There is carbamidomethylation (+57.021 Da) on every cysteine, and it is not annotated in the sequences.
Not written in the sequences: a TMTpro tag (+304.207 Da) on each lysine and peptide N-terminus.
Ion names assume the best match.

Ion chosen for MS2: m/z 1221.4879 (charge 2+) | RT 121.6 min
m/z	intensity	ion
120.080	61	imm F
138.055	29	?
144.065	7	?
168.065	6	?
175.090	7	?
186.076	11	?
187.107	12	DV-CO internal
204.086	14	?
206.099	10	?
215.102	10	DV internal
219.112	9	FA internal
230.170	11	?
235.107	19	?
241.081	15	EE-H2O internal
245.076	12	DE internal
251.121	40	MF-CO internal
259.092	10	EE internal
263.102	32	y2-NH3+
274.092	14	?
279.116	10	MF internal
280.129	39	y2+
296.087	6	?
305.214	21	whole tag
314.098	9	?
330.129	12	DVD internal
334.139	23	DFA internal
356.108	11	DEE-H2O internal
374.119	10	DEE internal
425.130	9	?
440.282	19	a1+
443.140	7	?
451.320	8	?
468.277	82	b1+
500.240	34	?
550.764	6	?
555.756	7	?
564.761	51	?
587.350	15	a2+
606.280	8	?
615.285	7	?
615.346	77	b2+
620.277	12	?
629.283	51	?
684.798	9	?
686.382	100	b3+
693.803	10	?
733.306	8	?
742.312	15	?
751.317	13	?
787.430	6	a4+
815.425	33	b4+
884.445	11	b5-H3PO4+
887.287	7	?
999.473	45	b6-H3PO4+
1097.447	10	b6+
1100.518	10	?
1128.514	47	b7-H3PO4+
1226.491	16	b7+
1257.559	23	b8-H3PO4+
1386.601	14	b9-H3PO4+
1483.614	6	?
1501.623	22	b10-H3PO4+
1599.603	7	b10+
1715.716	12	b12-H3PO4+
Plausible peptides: {"YFAES(+79.97)DEEEDVDFAMFN": "99%"}
Modifications: phosphorylation on S5
Precursor error: -0.3 ppm
Share of listed intensity explained: 67%
Backbone bonds with an ion: 8 of 16
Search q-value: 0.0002
Protein's organism: Mus musculus
Precursor neutral mass: 2440.961 Da

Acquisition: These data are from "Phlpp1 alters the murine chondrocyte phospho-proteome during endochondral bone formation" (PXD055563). The sample derives from Mus musculus. Sample conditions: material: chondrocytes; extract: phosphopeptide enriched (Fe-NTA); fraction: 10. The peptides come from proteins digested with trypsin. MS instrument: Orbitrap Fusion Lumos.